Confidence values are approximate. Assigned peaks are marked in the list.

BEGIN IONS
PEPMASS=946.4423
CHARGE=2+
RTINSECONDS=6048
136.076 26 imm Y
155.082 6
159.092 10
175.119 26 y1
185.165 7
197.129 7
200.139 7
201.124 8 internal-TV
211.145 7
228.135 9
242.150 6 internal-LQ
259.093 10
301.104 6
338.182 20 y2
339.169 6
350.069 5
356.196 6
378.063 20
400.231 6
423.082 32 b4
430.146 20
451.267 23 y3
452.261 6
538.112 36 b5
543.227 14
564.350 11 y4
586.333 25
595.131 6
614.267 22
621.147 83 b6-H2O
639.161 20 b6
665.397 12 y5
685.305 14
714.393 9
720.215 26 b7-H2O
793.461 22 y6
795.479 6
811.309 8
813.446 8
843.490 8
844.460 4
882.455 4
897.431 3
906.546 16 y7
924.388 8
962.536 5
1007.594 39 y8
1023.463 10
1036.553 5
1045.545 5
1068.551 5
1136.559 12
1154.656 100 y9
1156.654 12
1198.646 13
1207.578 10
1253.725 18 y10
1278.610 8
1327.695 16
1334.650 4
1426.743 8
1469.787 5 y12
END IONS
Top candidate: CS(-18.01)M(+15.99)CDTVFTLQTLLYR
Match confidence: fairly high
Competing matches: none
PTMs: dehydration on S2 and oxidation on M3
Formula: C82H130N20O25S3
Theoretical neutral mass: 1890.8678 Da
Error: +1.2 ppm
Bond coverage: 12 of 15
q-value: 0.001
Neutral mass: 1890.870 Da
Stretches of unproven order: C1-C4

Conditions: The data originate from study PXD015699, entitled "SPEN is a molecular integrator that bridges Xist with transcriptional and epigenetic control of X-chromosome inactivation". Origin (species): Mus musculus. Digestion: trypsin. Which instrument and fragmentation? Q Exactive HF-X and HCD.